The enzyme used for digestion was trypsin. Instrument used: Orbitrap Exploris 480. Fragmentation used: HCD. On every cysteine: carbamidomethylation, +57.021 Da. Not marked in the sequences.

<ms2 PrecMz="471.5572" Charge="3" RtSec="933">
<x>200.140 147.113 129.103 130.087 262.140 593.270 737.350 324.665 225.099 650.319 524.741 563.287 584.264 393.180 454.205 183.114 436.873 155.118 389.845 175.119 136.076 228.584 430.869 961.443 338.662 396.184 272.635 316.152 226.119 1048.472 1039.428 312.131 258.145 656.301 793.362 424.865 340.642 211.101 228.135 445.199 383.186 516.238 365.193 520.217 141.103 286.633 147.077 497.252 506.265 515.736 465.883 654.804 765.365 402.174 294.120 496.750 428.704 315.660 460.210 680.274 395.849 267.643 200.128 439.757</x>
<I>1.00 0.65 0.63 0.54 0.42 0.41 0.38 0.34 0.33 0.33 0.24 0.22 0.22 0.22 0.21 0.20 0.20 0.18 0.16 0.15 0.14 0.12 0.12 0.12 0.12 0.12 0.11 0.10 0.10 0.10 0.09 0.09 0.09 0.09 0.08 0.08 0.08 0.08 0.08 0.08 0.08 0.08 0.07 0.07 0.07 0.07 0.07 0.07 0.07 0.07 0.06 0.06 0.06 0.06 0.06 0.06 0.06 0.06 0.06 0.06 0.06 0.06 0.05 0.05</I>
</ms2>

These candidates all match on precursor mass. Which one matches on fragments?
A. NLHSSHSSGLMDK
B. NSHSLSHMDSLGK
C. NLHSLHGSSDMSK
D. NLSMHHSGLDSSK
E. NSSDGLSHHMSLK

A, that is, NLHSSHSSGLMDK. Ion matches (b and y): 15 for A, 2 for B, 7 for C, 3 for D and 1 for E.

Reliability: firm
Fragment ions: a2 at 200.140, y1 at 147.113, y1-18 at 129.103, y1-17 at 130.087, y2 at 262.140, y11^2 at 593.270, y7 at 737.350, internal-HS at 225.099, y6 at 650.319, y10^2 at 524.741, y5 at 563.287, y11-18^2 at 584.264, y3 at 393.180, b9^2 at 454.205, y9 at 961.443, b6^2 at 338.662, y10 at 1048.472, internal-HSS at 312.131, internal-SGL at 258.145, b2 at 228.135, b9-18^2 at 445.199, y10-18^2 M+1 at 516.238, b3 at 365.193, y4 at 506.265, y10-18^2 at 515.736, precursor-17^3 at 465.883, internal-HSS-18 at 294.120, y8-18^2 at 428.704, y11^3 at 395.849